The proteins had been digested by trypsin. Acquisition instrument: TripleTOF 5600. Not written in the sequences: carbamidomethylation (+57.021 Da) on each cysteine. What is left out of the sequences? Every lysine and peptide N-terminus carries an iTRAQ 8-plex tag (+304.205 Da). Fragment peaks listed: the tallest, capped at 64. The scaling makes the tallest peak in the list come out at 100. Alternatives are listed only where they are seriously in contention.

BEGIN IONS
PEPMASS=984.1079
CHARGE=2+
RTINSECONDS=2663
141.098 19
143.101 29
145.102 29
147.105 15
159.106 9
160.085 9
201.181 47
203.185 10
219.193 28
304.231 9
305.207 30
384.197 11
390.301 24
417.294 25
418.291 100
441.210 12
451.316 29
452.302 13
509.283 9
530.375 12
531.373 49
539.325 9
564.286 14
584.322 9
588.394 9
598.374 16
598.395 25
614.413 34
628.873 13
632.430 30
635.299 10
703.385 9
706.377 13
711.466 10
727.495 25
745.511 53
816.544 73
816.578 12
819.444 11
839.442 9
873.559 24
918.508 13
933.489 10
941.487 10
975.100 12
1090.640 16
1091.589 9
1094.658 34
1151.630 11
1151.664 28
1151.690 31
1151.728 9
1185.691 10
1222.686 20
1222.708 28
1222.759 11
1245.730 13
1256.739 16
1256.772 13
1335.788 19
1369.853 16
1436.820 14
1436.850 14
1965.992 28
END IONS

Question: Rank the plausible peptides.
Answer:
* IITLAGPTNAIFK, 99%

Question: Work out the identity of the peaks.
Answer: 418.29 b1, 816.54 b5, 745.51 b4, 531.37 b2, 614.41 b3-H2O, 1094.66 y7, 632.43 b3, 451.32 y1, 1151.66 y8, 1222.71 y9, 598.40 y2, 727.50 b4-H2O, 390.30 a1, 873.56 b6, 1335.79 y10, 1369.85 b11, 1256.74 b10, 1436.85 y11, 975.10 precursor-H2O++, 711.47 y3, 539.33 y7-NH3++

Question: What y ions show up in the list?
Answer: y1, y2, y3, y7, y8, y9, y10 and y11.